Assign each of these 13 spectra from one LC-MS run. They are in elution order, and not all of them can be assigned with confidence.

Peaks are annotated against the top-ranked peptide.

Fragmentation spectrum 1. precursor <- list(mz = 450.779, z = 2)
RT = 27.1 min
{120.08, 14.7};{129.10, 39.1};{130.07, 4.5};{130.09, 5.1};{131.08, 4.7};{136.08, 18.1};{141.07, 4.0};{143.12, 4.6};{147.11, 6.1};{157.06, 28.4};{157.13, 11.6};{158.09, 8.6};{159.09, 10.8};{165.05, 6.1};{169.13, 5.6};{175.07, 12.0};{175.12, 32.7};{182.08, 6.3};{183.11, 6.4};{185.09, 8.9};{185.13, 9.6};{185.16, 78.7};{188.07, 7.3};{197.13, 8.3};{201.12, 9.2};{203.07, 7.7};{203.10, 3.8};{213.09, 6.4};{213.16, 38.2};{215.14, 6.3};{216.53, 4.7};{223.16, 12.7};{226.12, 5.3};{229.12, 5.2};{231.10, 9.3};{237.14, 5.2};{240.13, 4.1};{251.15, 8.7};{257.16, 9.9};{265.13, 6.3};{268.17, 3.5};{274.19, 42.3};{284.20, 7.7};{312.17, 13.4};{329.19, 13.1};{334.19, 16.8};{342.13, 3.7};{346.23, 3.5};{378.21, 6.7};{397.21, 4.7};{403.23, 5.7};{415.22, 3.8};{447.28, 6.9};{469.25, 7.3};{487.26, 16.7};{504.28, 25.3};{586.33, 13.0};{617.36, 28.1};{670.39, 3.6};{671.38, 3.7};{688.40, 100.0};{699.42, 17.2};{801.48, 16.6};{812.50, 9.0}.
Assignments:
- y1 +R, 175.12
- y2 +V, 274.19
- y3 +E, 403.23
- y4 +T, 504.28
- y5 +L, 617.36
- y6 +A, 688.40
- y7 +L, 801.48
- b2 +VL, 213.16
- b3 +A, 284.20
- y1-17, 158.09
- y2-17, 257.16
- y6-18, 670.39
- y6-17, 671.38
- a2, 185.16
- int. LA-28, 157.13
- int. LA, 185.13
- int. LT-18, 197.13
- int. EV-28, 201.12
- int. TE-28, 203.10
- int. TE-18, 213.09
- int. LT, 215.14
- int. EV, 229.12
- int. TE, 231.10
- int. ALTE, 415.22
Likeliest peptide: VLALTEVR
Probability: 99%

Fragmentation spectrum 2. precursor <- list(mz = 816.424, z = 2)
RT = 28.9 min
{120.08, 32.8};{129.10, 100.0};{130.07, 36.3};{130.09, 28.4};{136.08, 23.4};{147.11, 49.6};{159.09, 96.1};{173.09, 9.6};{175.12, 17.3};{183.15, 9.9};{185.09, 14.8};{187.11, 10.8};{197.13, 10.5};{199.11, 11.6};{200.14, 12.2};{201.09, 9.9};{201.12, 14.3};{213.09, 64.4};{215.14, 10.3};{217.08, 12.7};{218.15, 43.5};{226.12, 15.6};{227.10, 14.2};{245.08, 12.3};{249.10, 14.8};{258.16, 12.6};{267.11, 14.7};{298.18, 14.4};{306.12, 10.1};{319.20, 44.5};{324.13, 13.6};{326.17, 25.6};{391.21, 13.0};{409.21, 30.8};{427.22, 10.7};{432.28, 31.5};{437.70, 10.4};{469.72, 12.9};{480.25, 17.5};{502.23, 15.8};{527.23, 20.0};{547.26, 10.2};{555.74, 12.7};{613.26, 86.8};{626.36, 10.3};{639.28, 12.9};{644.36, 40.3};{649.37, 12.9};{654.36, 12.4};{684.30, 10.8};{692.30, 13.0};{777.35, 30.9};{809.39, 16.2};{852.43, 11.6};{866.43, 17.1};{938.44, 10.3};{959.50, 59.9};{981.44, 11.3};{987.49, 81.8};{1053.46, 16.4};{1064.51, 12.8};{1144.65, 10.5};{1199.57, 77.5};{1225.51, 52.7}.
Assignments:
- y1 +K, 147.11
- y2 +A, 218.15
- y3 +T, 319.20
- y4 +I, 432.28
- y6 +PD, 644.36
- b5, 547.26
- b7 +TE, 777.35
- b8^2+ +P, 437.70
- b9 +I, 987.49
- b11 +PD, 1199.57
- y1-18, 129.10
- y1-17, 130.09
- y2-18, 200.14
- y2-17, 201.12
- a9, 959.50
- int. IPD, 326.17
- imm(F), 120.08
Likeliest peptide: FADGRTEPIPDITAK via the M+1 peak
Probability: 99%

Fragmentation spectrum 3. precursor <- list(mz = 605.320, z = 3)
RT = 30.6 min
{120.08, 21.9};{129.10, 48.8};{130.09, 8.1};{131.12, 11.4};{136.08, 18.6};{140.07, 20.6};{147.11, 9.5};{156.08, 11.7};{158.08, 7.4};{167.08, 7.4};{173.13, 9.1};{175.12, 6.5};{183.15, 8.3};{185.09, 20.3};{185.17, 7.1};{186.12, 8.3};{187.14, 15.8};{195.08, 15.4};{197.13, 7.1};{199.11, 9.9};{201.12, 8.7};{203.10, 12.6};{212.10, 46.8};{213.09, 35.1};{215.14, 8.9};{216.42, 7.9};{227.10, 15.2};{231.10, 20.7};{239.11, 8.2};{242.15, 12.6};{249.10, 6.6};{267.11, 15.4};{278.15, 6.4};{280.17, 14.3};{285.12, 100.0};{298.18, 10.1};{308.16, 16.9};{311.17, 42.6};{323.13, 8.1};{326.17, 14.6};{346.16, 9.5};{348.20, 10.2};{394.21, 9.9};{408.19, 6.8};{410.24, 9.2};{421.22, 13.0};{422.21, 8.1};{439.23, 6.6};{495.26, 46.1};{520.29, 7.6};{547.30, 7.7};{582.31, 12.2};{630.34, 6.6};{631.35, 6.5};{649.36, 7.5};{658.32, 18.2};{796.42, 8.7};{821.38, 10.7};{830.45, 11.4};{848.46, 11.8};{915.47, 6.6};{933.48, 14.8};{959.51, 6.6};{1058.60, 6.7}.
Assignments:
- y2 +HE, 285.12
- y4 +PI, 495.26
- y7 +TTV, 796.42
- y8 +H, 933.48
- b2 +ET, 231.10
- y2-18, 267.11
- y8-18, 915.47
- b2-18, 213.09
- b3-18, 326.17
- a2, 203.10
- int. TVP-18, 280.17
- int. TVP, 298.18
- int. PNV, 311.17
- int. PIH, 348.20
- int. PNVV, 410.24
- int. QPNV, 439.23
- int. PNVVH, 547.30
Likeliest peptide: ETIQPNVVHTTVPIHE
Probability: 90%

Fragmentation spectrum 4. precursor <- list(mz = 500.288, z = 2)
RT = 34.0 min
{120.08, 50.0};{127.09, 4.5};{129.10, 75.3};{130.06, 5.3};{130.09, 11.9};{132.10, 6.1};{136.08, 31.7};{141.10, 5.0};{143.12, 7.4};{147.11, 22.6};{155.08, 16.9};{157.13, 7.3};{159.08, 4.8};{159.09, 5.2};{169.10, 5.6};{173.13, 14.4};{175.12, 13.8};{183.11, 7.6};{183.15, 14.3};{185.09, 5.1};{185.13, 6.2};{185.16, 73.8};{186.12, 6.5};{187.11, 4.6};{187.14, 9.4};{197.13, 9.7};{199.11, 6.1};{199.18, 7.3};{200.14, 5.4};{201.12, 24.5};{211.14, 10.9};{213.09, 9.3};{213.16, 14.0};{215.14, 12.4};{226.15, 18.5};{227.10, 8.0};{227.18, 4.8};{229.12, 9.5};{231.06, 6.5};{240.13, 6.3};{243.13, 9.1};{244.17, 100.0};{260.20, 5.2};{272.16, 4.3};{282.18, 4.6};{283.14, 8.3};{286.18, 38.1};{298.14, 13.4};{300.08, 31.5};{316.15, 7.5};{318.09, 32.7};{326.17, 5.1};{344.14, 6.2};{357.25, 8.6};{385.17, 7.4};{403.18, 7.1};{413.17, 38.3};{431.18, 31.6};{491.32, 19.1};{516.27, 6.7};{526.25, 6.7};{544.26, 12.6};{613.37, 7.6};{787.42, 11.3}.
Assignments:
- y1 +K, 147.11
- y2 +P, 244.17
- y3 +I, 357.25
- y7, 787.42
- b2 +VL, 213.16
- y1-18, 129.10
- y1-17, 130.09
- y2-18, 226.15
- a2, 185.16
- int. DSL-18, 298.14
- int. DDS-18, 300.08
- int. DSL, 316.15
- int. DDS, 318.09
- int. LDD, 344.14
- int. LDDS, 431.18
Likeliest peptide: VLDDSLIPK
Probability: 98%

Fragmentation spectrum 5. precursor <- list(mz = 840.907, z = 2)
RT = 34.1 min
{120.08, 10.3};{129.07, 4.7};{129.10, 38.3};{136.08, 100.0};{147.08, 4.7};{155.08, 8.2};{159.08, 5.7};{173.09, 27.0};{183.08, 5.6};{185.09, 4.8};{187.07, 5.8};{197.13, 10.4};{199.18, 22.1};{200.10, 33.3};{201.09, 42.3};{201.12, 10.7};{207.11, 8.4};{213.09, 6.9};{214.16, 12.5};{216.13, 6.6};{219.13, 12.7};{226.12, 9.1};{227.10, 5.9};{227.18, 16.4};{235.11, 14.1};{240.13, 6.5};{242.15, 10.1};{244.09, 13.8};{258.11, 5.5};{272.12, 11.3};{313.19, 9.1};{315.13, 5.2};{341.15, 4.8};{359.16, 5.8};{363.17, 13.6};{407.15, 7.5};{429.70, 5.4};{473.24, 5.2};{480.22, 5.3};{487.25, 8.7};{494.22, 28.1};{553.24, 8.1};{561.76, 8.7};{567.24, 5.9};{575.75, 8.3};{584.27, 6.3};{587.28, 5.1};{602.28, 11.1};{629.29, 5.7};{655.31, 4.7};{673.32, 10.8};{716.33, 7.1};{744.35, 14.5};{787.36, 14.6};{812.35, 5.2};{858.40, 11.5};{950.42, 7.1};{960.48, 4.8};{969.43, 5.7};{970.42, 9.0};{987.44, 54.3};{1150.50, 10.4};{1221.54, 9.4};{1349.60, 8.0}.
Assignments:
- y2 +LS, 219.13
- b2 +AE, 201.09
- b3 +A, 272.12
- b4 +S, 359.16
- b5 +K, 487.25
- b6 +D, 602.28
- b7 +A, 673.32
- b8 +A, 744.35
- b9 +N, 858.40
- b9^2+, 429.70
- b10 +E, 987.44
- b10^2+, 494.22
- b11 +Y, 1150.50
- b11^2+, 575.75
- b12 +A, 1221.54
- b13 +Q, 1349.60
- y2-18, 201.12
- b2-18, 183.08
- b4-18, 341.15
- b6-18, 584.27
- b7-18, 655.31
- b10-18, 969.43
- b10-17, 970.42
- b11-17^2+, 567.24
- a2, 173.09
- int. AS, 159.08
- int. IL-28, 199.18
- int. AQ, 200.10
- int. YA-28, 207.11
- int. QI-28, 214.16
- int. SK, 216.13
- int. IL, 227.18
- int. YA, 235.11
- int. QI, 242.15
- int. NE, 244.09
- int. DAA, 258.11
- int. AQI, 313.19
- int. ANE, 315.13
- int. YAQ, 363.17
- int. NEY, 407.15
- imm(Y), 136.08
Likeliest peptide: AEASKDAANEYAQILS
Probability: 99%

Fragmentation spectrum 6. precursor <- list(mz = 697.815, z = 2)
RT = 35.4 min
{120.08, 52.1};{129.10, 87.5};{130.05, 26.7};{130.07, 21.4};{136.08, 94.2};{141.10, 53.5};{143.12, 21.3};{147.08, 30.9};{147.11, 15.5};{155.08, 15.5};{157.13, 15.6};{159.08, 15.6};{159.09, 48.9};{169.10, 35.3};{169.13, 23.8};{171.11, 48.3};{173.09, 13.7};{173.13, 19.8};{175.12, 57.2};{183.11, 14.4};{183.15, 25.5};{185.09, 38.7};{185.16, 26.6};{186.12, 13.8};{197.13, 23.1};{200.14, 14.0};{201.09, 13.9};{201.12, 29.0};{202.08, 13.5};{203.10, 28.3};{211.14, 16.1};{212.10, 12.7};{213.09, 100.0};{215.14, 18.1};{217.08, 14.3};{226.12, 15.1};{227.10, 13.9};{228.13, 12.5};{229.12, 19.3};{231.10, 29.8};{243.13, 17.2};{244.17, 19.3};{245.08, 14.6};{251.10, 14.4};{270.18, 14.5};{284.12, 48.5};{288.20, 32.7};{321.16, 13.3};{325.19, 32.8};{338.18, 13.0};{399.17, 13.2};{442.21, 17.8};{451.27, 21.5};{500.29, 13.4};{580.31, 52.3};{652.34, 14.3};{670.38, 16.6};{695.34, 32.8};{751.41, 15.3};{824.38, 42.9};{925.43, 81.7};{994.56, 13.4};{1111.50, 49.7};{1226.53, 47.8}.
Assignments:
- y1 +R, 175.12
- y2 +Y, 338.18
- y3 +L, 451.27
- y4 +E, 580.31
- y5 +D, 695.34
- y6 +E, 824.38
- y7 +T, 925.43
- y8 +W, 1111.50
- y9 +D, 1226.53
- b2 +AP, 169.10
- b3 +D, 284.12
- y2-17, 321.16
- a2, 141.10
- int. PDW, 399.17
- imm(Y), 136.08
- imm(W), 159.09
Likeliest peptide: APDWTEDELYR
Probability: 99%

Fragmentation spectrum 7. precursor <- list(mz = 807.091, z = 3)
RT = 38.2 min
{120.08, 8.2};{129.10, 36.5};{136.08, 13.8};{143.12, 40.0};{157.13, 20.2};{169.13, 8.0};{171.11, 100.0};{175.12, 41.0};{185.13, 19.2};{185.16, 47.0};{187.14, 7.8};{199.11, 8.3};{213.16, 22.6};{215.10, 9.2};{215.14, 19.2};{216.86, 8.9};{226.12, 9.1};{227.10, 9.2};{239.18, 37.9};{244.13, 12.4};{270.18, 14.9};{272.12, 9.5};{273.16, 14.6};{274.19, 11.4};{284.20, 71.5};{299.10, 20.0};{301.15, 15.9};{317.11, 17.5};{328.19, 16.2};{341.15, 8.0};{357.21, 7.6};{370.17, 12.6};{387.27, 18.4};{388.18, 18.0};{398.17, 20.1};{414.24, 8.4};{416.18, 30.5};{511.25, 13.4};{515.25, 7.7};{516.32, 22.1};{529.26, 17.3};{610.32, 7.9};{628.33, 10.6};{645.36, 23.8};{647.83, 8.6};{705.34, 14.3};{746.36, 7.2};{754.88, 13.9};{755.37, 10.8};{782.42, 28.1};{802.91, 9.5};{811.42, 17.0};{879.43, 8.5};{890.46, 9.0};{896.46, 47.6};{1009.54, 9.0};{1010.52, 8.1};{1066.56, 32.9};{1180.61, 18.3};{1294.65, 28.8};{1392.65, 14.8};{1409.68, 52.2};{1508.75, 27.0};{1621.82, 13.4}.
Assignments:
- y1 +R, 175.12
- y2 +V, 274.19
- y3 +L, 387.27
- y4 +E, 516.32
- y5 +E, 645.36
- y6 +H, 782.42
- y7 +N, 896.46
- y8 +I, 1009.54
- y9 +G, 1066.56
- y10 +N, 1180.61
- y11 +N, 1294.65
- y11^2+, 647.83
- y12 +D, 1409.68
- y12^2+, 705.34
- y13 +V, 1508.75
- y13^2+, 754.88
- y14 +L, 1621.82
- y14^2+, 811.42
- b2 +VA, 171.11
- b3 +I, 284.20
- y5-17, 628.33
- y7-17, 879.43
- y12-17, 1392.65
- y13-17^2+, 746.36
- y14-17^2+, 802.91
- a2, 143.12
- int. AI-28, 157.13
- int. AI, 185.13
- int. IV-28, 185.16
- int. IV, 213.16
- int. VD, 215.10
- int. SGV-18, 226.12
- int. SGV, 244.13
- int. GVL, 270.18
- int. VDG, 272.12
- int. GSGV, 301.15
- int. DGSG, 317.11
- int. IVD, 328.19
- int. SGVL, 357.21
Likeliest peptide: VAIVDGSGVLVDNNGINHEELVR
Probability: 99%

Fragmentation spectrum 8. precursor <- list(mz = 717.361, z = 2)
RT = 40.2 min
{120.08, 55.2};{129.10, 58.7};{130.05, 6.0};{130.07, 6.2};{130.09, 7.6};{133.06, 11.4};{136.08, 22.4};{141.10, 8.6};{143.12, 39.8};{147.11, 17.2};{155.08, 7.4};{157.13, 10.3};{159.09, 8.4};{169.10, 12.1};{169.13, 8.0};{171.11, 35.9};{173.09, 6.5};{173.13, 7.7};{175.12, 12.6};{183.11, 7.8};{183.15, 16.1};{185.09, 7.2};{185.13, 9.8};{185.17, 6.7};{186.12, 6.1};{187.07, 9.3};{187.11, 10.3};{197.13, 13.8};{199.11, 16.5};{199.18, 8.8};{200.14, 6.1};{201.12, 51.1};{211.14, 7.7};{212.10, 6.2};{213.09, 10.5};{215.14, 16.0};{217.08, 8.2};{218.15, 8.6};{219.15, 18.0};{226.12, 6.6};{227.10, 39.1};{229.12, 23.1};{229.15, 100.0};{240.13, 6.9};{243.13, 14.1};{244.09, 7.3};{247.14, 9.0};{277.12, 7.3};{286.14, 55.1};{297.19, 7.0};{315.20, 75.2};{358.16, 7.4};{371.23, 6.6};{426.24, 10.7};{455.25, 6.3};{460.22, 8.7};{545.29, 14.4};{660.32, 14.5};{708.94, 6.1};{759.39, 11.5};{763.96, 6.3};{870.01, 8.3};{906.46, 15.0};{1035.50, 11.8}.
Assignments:
- y1 +K, 147.11
- y2 +A, 218.15
- y3 +P, 315.20
- y5 +TE, 545.29
- y6 +D, 660.32
- y7 +V, 759.39
- y8 +F, 906.46
- y9 +E, 1035.50
- b2 +GL, 171.11
- b3 +D, 286.14
- y1-18, 129.10
- y1-17, 130.09
- y2-18, 200.14
- y2-17, 201.12
- y3-18, 297.19
- y4-18, 426.24
- a2, 143.12
- imm(F), 120.08
Likeliest peptide: GLDIEFVDTEPAK
Probability: 99%

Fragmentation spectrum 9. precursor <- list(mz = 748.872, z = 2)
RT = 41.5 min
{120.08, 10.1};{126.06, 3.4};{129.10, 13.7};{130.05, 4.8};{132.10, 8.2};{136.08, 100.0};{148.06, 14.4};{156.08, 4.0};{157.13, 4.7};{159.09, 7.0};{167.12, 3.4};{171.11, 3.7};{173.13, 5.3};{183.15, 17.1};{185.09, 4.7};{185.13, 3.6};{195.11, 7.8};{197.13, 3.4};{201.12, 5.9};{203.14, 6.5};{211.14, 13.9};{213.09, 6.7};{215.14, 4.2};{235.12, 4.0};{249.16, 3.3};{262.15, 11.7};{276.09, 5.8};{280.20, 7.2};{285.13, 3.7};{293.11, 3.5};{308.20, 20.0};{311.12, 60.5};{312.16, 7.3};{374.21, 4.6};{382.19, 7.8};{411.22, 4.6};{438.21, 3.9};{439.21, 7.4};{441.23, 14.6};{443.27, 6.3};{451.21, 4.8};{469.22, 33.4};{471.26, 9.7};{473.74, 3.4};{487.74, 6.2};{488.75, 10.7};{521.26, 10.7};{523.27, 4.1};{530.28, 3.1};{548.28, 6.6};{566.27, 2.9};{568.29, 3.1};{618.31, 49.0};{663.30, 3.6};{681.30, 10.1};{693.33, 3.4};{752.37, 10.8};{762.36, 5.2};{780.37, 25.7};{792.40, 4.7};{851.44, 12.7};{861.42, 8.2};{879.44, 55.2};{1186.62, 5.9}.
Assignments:
- y1 +E, 148.06
- y2 +Y, 311.12
- y4 +PI, 521.26
- y5 +P, 618.31
- b2 +SP, 185.09
- b4 +FH, 469.22
- b5 +P, 566.27
- b6 +D, 681.30
- b7 +V, 780.37
- b8 +V, 879.44
- b9^2+ +P, 488.75
- b11 +PI, 1186.62
- y1-18, 130.05
- y2-18, 293.11
- b4-18, 451.21
- b7-18, 762.36
- b8-18, 861.42
- a4, 441.23
- a7, 752.37
- a8, 851.44
- int. PP-28, 167.12
- int. PI-28, 183.15
- int. PP, 195.11
- int. VP, 197.13
- int. PI, 211.14
- int. PD, 213.09
- int. HP, 235.12
- int. FH, 285.13
- int. PPI, 308.20
- int. PDV, 312.16
- int. PIY, 374.21
- int. PFH, 382.19
- int. PDVV, 411.22
- int. PPIY, 471.26
- int. PFHPDV, 693.33
- imm(F), 120.08
- imm(Y), 136.08
Likeliest peptide: SPFHPDVVPPIYE
Probability: 99%

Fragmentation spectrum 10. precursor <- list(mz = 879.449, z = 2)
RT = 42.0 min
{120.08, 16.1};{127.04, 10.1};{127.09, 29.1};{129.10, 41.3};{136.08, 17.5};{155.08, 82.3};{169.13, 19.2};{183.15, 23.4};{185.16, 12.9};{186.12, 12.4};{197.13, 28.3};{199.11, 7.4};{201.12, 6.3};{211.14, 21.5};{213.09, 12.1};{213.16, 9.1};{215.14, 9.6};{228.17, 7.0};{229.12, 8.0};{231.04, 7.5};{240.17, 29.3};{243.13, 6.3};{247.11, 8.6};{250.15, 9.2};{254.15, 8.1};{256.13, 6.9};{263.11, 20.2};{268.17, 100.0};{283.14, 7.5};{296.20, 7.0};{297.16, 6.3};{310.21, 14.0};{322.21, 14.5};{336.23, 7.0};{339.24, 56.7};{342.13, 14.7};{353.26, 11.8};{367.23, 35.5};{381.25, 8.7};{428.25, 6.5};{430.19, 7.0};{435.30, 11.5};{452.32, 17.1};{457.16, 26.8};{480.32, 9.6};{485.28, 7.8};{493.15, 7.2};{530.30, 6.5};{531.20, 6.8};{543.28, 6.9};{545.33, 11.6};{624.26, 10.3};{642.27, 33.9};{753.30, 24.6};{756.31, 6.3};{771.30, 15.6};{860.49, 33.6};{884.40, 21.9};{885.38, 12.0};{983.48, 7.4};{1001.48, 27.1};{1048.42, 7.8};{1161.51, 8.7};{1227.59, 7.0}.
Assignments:
- y5, 545.33
- y9, 1001.48
- b2 +GP, 155.08
- b3 +L, 268.17
- b4 +V, 367.23
- b5 +I, 480.32
- y2-18, 213.16
- y9-18, 983.48
- b3-18, 250.15
- a2, 127.09
- a3, 240.17
- a4, 339.24
- a5, 452.32
- int. PLV, 310.21
- int. PDE, 342.13
- int. GKEL, 428.25
- int. EDGK, 430.19
- int. PDED, 457.16
- int. PDEDGK, 642.27
- imm(Y), 136.08
Likeliest peptide: GPLVIYNPDEDGKELV
Probability: 80%

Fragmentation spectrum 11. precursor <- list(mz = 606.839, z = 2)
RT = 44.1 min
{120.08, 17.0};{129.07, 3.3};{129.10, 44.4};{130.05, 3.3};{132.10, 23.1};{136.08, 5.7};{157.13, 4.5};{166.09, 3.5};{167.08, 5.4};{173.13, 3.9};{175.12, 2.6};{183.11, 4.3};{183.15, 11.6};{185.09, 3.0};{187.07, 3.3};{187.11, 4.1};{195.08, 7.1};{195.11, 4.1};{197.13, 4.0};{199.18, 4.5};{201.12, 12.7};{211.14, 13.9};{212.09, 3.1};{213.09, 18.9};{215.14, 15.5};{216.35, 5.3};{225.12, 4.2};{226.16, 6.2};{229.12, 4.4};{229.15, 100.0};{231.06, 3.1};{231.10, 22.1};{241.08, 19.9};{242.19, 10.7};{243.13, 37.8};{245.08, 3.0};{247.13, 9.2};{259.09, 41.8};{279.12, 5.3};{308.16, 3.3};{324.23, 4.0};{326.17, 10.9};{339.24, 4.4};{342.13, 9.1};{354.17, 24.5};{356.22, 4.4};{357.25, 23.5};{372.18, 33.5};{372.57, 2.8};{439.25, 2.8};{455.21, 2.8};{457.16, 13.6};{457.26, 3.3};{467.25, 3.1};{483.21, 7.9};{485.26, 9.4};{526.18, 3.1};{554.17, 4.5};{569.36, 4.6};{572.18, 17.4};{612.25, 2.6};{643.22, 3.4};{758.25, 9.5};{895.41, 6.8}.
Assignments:
- y1 +L, 132.10
- y2 +P, 229.15
- y3 +K, 357.25
- b2 +EE, 259.09
- b3 +L, 372.18
- y2-18, 211.14
- y3-18, 339.24
- b2-18, 241.08
- b3-18, 354.17
- b4-18, 483.21
- b5-18, 612.25
- a2, 231.10
- int. EL-28, 215.14
- int. EL-18, 225.12
- int. KP, 226.16
- int. IK, 242.19
- int. EL, 243.13
- int. ELI, 356.22
- int. LEEL, 485.26
Likeliest peptide: EELEELIKPL
Probability: 99%

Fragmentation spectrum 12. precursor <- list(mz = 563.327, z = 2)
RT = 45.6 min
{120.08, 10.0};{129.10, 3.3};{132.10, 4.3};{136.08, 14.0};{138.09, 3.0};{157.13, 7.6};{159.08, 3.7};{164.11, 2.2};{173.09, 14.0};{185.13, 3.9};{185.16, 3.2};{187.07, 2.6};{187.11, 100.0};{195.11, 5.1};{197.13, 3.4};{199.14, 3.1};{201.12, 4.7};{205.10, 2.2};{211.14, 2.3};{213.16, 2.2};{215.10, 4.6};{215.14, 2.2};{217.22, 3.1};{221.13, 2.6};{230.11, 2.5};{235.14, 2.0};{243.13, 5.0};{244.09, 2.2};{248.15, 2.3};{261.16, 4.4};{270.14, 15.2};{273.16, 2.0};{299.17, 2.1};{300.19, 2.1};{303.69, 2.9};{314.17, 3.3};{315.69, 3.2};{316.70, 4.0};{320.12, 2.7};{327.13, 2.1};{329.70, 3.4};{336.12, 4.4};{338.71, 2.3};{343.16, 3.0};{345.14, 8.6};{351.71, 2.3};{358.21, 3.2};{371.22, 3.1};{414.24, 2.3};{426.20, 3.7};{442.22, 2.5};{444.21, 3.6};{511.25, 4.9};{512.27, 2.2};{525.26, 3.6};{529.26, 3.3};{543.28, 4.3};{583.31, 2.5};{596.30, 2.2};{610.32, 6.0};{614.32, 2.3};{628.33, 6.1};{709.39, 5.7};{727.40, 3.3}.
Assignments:
- y2 +PA, 187.11
- y3 +I, 300.19
- b2 +AL, 185.13
- b5 +TGA, 414.24
- b6 +D, 529.26
- b7 +V, 628.33
- b8 +V, 727.40
- b6-18, 511.25
- b7-18, 610.32
- b8-18, 709.39
- a2, 157.13
- int. TG, 159.08
- int. VI-28, 185.16
- int. AD, 187.07
- int. LT-18, 197.13
- int. VV, 199.14
- int. IP, 211.14
- int. VI, 213.16
- int. DV, 215.10
- int. LT, 215.14
- int. TGA, 230.11
- int. GAD, 244.09
- int. DVV, 314.17
- int. GADV, 343.16
- int. TGAD, 345.14
Likeliest peptide: ALTGADVVVIPA
Probability: 99%

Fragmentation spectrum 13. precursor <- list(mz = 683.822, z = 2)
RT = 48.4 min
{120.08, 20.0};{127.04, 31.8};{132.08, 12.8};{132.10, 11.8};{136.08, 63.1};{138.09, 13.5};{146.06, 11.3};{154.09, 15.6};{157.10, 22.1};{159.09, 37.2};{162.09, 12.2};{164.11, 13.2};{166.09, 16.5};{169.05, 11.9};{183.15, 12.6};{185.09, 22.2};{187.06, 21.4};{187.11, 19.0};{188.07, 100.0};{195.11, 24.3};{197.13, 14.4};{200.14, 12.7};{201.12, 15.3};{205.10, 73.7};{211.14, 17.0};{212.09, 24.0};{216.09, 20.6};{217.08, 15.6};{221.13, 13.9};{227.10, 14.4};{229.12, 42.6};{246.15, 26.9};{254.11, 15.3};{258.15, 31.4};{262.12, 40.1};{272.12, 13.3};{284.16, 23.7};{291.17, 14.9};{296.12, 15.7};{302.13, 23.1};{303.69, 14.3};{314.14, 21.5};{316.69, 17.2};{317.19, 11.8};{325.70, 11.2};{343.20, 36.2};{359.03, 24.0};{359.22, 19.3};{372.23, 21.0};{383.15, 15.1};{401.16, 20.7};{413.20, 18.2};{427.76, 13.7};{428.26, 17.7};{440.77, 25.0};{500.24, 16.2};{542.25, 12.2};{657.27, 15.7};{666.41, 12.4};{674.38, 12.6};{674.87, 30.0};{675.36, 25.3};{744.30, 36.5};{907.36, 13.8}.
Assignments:
- y1 +L, 132.10
- y2 +N, 246.15
- b2 +SP, 185.09
- b3 +S, 272.12
- b4 +E, 401.16
- b5 +V, 500.24
- b7 +ED, 744.30
- b8 +Y, 907.36
- y2-17, 229.12
- b3-18, 254.11
- b4-18, 383.15
- a2, 157.10
- int. PSE-18, 296.12
- int. PSE, 314.14
- int. PSEV, 413.20
- int. PSEVE, 542.25
- int. PSEVED, 657.27
- imm(Y), 136.08
Likeliest peptide: SPSEVEDYLTNL
Probability: 99%

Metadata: The protease here was trypsin. The instrument was Q Exactive.